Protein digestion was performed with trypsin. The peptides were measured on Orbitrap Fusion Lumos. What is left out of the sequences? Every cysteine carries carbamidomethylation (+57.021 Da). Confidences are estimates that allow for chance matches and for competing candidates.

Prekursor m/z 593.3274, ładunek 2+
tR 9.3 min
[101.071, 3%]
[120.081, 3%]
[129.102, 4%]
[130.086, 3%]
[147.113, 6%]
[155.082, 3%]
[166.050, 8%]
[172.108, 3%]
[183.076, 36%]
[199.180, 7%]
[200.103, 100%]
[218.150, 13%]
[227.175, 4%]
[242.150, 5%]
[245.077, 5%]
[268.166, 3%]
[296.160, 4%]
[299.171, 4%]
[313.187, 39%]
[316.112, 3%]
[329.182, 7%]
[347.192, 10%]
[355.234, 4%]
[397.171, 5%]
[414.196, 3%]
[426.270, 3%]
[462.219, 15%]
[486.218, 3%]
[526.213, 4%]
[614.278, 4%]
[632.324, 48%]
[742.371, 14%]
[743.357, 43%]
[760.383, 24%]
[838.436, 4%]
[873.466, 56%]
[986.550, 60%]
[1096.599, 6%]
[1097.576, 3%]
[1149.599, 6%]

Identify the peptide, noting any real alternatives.
AQLLQGLDEAK 0.99

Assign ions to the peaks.
| m/z | ion |
|---|---|
| 200.103 | b2 |
| 986.550 | y9 |
| 873.466 | y8 |
| 632.324 | y6 |
| 743.357 | y7-NH3 |
| 313.187 | b3 |
| 183.076 | b2-NH3 |
| 760.383 | y7 |
| 462.219 | y4 |
| 742.371 | y7-H2O |
| 218.150 | y2 |
| 347.192 | y3 |
| 199.180 | int. LL-CO |
| 329.182 | y3-H2O |
| 1096.599 | y10-H2O |
| 147.113 | y1 |
| 242.150 | int. QL |
| 245.077 | int. DE |
| 129.102 | y1-H2O |
| 355.234 | int. QLL |
| 227.175 | int. LL |
| 296.160 | b3-NH3 |
| 299.171 | int. LQG |
| 172.108 | a2 |
| 426.270 | b4 |
| 101.071 | Q immonium |
| 130.086 | y1-NH3 |
| 316.112 | int. DEA |
| 1097.576 | y10-NH3 |
| 414.196 | int. QGLD |